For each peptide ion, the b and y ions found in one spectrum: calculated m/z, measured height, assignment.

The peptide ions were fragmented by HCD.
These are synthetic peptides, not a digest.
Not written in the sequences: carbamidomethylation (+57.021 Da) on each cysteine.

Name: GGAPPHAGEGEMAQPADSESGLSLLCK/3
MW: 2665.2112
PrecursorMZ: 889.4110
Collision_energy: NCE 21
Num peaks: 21
307.143 118 y2
420.228 118 y3
546.232 118 b12²⁺
581.751 235 b13²⁺
620.344 118 y5
645.780 764 b14²⁺
688.840 999 y13²⁺
729.825 59 b16²⁺
752.869 118 y14²⁺
787.339 59 b17²⁺
790.449 59 y7
877.481 176 y8
895.376 59 b19²⁺
960.417 59 b11
1091.458 59 b12
1093.556 118 y10
1162.495 176 b13
1208.583 118 y11
1279.620 59 y12
1290.553 470 b14
1376.673 705 y13

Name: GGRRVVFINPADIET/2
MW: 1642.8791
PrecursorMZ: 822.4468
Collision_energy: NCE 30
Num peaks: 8
500.296 40 b9²⁺
548.822 10 b10²⁺
584.341 40 b11²⁺
641.854 999 b12²⁺
645.309 40 y6
698.396 50 b13²⁺
762.918 180 b14²⁺
999.585 20 b9

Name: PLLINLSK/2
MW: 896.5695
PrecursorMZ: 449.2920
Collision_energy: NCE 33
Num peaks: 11
147.113 180 y1
211.144 699 b2
234.145 290 y2
324.228 200 b3
347.229 180 y3
461.272 340 y4
551.355 90 b5
574.356 390 y5
664.439 20 b6
687.440 999 y6
800.524 519 y7

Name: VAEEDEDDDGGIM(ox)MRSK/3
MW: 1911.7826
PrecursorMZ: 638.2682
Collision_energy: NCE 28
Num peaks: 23
147.113 50 y1
171.113 470 b2
234.145 90 y2
300.155 110 b3
390.246 10 y3
419.717 10 y7²⁺
429.198 40 b4
448.228 70 y8²⁺
505.742 60 y9²⁺
521.286 30 y4
563.255 110 y10²⁺
620.768 200 y11²⁺
668.322 60 y5
685.290 180 y12²⁺
742.803 430 y13²⁺
807.325 470 y14²⁺
838.427 20 y7
871.846 999 y15²⁺
895.449 110 y8
907.364 769 y16²⁺
1010.476 60 y9
1125.503 30 y10
1240.530 10 y11

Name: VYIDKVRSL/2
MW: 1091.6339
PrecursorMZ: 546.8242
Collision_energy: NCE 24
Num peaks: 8
263.139 833 b2
415.758 999 y7²⁺
474.303 166 y4
497.290 666 y8²⁺
602.398 333 y5
717.425 833 y6
718.413 166 b6
830.509 999 y7

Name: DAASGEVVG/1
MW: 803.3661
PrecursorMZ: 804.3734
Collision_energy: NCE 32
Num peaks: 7
175.108 80 y2
187.071 290 b2
258.108 400 b3
345.140 390 b4
402.162 150 b5
531.205 999 b6
630.273 490 b7

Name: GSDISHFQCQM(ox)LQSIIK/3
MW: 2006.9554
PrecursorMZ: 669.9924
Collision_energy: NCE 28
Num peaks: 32
145.061 340 b2
147.113 509 y1
260.088 390 b3
260.197 460 y2
373.172 120 b4
373.281 50 y3
424.749 100 y7²⁺
436.698 60 b8²⁺
460.313 500 y4
488.778 60 y8²⁺
516.714 190 b9²⁺
568.794 290 y9²⁺
580.743 210 b10²⁺
588.372 659 y5
597.263 110 b6
654.261 350 b11²⁺
701.456 999 y6
706.357 50 y11²⁺
710.803 50 b12²⁺
744.331 230 b7
774.887 200 y12²⁺
818.403 859 y13²⁺
848.491 839 y7
872.390 579 b8
874.945 320 y14²⁺
932.458 919 y15²⁺
976.550 330 y8
1032.420 220 b9
1136.580 190 y9
1160.479 170 b10
1264.639 40 y10
1411.707 70 y11

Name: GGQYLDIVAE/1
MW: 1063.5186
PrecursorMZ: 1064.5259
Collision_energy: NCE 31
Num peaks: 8
115.050 90 b2
219.098 140 y2
243.109 999 b3
406.172 849 b4
519.256 509 b5
634.283 919 b6
747.367 589 b7
846.436 210 b8

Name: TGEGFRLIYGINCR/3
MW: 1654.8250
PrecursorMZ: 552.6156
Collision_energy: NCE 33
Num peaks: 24
159.076 320 b2
175.119 50 y1
281.642 10 y4²⁺
288.119 50 b3
324.659 40 b6²⁺
335.150 30 y2
381.201 40 b7²⁺
391.684 50 y6²⁺
449.193 250 y3
562.277 100 y4
582.819 50 y9²⁺
619.298 559 y5
648.310 90 b6
656.353 110 y10²⁺
684.864 989 y11²⁺
749.385 789 y12²⁺
761.394 200 b7
777.896 999 y13²⁺
782.361 539 y6
874.478 130 b8
895.445 50 y7
1008.530 40 y8
1037.542 10 b9
1094.563 40 b10

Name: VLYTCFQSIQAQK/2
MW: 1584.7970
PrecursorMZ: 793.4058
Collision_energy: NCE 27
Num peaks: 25
147.113 190 y1
213.160 959 b2
275.171 140 y2
346.208 410 y3
376.223 230 b3
474.267 490 y4
477.271 120 b4
555.274 210 y9²⁺
587.351 180 y5
605.798 170 y10²⁺
637.301 70 b5
674.383 629 y6
687.330 380 y11²⁺
743.872 60 y12²⁺
802.442 490 y7
912.428 60 b7
949.510 739 y8
999.460 30 b8
1109.541 789 y9
1112.544 20 b9
1210.589 999 y10
1240.603 20 b10
1311.640 30 b11
1373.652 589 y11
1486.736 30 y12

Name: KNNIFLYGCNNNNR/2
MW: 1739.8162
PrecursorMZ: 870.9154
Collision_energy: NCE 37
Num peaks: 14
175.119 290 y1
243.145 150 b2
357.188 100 b3
403.205 70 y3
470.272 90 b4
517.248 90 y4
791.321 80 y6
848.343 659 y7
1011.406 729 y8
1124.490 719 y9
1271.559 999 y10
1384.643 170 y11
1498.686 190 y12
1612.729 150 y13

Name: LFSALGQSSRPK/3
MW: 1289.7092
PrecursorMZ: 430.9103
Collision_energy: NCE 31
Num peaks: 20
147.113 90 y1
244.166 120 y2
261.160 130 b2
287.669 20 y5²⁺
348.192 20 b3
351.698 60 y6²⁺
380.209 200 y7²⁺
400.267 40 y3
419.229 50 b4
436.751 330 y8²⁺
472.270 140 y9²⁺
487.299 170 y4
515.786 360 y10²⁺
574.331 579 y5
589.320 130 y11²⁺
702.389 210 y6
759.411 999 y7
872.495 220 y8
943.532 60 y9
1030.564 30 y10